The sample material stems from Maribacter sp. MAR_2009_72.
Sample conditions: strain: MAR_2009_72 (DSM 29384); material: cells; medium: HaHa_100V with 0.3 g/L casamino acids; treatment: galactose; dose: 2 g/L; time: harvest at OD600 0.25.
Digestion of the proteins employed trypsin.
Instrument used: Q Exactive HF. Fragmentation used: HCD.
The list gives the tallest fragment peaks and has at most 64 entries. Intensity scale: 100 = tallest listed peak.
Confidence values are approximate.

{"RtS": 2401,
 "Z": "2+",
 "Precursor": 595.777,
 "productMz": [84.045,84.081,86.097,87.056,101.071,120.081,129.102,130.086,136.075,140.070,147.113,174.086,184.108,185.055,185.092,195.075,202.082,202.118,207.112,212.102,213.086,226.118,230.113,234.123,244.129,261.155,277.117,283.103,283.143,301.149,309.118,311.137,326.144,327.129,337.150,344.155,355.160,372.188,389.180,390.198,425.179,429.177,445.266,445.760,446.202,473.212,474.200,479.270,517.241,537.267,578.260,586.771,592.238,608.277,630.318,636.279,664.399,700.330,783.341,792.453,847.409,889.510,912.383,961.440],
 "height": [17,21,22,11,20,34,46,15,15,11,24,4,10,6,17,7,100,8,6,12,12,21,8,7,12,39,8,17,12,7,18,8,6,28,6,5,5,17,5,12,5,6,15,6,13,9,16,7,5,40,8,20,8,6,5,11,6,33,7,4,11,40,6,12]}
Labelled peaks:
147.113,y1 +K
261.155,y2 +N
390.198,y3 +E
537.267,y4 +F
700.330,y5 +Y
961.440,y7 +NF
230.113,b2 +QT
344.155,b3 +N
129.102,y1-H2O
130.086,y1-NH3
244.129,y2-NH3
372.188,y3-H2O
212.102,b2-H2O
213.086,b2-NH3
326.144,b3-H2O
327.129,b3-NH3
473.212,b4-H2O
474.200,b4-NH3
636.279,b5-H2O
783.341,b6-H2O
912.383,b7-H2O
101.071,a1
202.118,a2
586.771,parent-H2O²⁺
277.117,int FE
283.143,int FY-CO
311.137,int FY
425.179,int NFY
84.045,immonium E-H2O
84.081,immonium K-NH3
87.056,immonium N
120.081,immonium F
136.075,immonium Y
Matches:
1) QTNFYFENK (99%)
Theoretical neutral mass: 1189.5404 Da; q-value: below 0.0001; Order not fixed by the main ion series: Q1-T2